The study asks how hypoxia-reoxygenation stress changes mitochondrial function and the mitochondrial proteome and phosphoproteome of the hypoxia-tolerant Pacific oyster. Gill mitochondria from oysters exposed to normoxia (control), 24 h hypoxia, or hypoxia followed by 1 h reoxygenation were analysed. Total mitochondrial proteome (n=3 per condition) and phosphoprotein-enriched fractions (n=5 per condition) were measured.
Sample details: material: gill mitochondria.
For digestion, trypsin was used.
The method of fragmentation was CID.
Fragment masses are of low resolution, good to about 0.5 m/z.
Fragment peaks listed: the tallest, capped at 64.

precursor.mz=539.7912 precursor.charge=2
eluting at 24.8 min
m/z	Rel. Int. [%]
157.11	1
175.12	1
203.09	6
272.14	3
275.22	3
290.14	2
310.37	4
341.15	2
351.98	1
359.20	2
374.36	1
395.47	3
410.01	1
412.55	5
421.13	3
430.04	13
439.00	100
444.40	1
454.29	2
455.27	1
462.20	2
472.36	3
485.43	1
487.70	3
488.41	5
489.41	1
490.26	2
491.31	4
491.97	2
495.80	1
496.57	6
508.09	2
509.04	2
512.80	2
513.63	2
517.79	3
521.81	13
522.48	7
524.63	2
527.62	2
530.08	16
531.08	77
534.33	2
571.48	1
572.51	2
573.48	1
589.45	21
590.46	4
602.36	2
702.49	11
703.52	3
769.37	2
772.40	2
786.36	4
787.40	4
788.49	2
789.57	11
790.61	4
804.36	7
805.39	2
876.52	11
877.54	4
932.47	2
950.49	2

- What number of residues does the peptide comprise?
  10 residues long.

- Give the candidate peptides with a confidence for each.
  1. SDSSLTNVKK (confidence 99%)

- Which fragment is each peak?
  275.22 y2 +KK
488.41 y4 +NV
589.45 y5 +T
702.49 y6 +L
789.57 y7 +S
395.47 y7²⁺
876.52 y8 +S
439.00 y8²⁺
203.09 b2 +SD
490.26 b5 +SSL
804.36 b8 +TNV
430.04 y8-H2O²⁺
272.14 b3-H2O
359.20 b4-H2O
472.36 b5-H2O
786.36 b8-H2O
787.40 b8-NH3
531.08 precursor-H2O²⁺
489.41 y4 iso1
590.46 y5 iso1
703.52 y6 iso1
788.49 b8-NH3 iso1
790.61 y7 iso1
805.39 b8 iso1
877.54 y8 iso1

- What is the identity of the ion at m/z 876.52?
  For m/z 876.52, the assignment is y8: the last 8 residues (SSLTNVKK), charge 1+.